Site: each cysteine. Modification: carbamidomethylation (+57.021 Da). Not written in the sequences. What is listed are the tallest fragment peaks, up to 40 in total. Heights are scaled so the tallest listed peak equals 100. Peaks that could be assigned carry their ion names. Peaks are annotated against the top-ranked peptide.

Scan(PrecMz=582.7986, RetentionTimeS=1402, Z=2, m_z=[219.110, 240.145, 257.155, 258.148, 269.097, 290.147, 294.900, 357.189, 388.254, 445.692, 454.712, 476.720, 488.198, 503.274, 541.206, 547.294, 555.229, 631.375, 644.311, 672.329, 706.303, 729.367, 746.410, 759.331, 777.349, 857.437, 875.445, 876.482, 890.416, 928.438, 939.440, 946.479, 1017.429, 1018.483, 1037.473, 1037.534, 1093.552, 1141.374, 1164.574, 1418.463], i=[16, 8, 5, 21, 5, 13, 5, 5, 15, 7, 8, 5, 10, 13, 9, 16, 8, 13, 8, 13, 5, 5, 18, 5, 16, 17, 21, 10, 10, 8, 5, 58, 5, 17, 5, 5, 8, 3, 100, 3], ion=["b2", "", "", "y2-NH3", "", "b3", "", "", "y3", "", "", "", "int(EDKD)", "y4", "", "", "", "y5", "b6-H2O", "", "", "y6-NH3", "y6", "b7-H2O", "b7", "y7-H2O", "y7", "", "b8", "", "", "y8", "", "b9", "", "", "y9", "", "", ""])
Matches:
* AFAEDKDIQK: secure
PTMs: none | Calculated monoisotopic mass: 1163.5823 Da | Precursor mass error: +0.3 ppm | Intensity explained: 54% | Backbone bonds with an ion: 9 of 9 | Residues whose order the peaks leave open: none

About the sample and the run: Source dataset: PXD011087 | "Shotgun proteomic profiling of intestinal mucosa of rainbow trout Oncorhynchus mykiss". The sample was prepared from Oncorhynchus mykiss. Recorded for this sample: material: posterior intestinal mucosa; treatment: Yersinia ruckeri biotype 1 (CSF007-82) bath exposure; time: 3 days post exposure; extract: FASP tryptic digest. Proteolysis: trypsin. Acquisition instrument: TripleTOF 5600.